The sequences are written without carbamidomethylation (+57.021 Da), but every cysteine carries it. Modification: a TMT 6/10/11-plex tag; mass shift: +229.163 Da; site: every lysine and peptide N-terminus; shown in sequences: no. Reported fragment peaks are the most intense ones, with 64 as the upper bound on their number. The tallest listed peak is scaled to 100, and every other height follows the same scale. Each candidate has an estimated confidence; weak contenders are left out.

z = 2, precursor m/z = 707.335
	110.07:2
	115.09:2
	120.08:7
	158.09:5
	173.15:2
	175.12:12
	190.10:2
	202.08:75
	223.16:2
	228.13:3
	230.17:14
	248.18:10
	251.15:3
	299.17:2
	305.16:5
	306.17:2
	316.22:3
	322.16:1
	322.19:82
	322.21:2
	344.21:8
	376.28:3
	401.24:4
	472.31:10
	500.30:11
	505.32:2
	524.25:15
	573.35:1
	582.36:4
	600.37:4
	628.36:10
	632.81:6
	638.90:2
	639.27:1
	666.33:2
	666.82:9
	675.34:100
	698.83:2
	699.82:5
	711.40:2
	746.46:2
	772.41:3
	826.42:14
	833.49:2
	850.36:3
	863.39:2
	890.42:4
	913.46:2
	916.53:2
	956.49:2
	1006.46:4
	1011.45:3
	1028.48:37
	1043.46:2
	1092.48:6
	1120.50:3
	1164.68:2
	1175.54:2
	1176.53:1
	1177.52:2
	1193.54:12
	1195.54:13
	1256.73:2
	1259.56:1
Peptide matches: {"NGVQM(ox)DSDFR": "near certain"}
Calculated mass: 1412.6557 Da; Explained intensity: 65%; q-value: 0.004
Annotation: 175.12 -> y1, 322.19 -> y2, 524.25 -> y4, 639.27 -> y5, 344.21 -> b1, 401.24 -> b2, 500.30 -> b3, 628.36 -> b4, 890.42 -> b6, 1092.48 -> b8, 158.09 -> y1-NH3, 305.16 -> y2-NH3, 850.36 -> y7-CH4SO, 1006.46 -> y9-CH4SO, 711.40 -> b5-CH4SO, 826.42 -> b6-CH4SO, 913.46 -> b7-CH4SO, 1028.48 -> b8-CH4SO, 1175.54 -> b9-CH4SO, 316.22 -> a1, 472.31 -> a3, 600.37 -> a4, 675.34 -> p-CH4SO^2+, 698.83 -> p-NH3^2+, 120.08 -> imm. F, 230.17 -> whole tag

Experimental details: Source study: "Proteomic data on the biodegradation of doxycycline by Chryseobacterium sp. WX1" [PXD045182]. The analysed material came from Chryseobacterium sp. P567. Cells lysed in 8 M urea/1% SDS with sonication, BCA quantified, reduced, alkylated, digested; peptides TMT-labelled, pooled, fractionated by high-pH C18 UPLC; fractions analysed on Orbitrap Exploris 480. Sample details: strain: WX1; material: cells; time: 24 h; medium: doxycycline degradation medium. Digestion of the proteins employed trypsin. Run on Orbitrap Exploris 480, fragmented with HCD.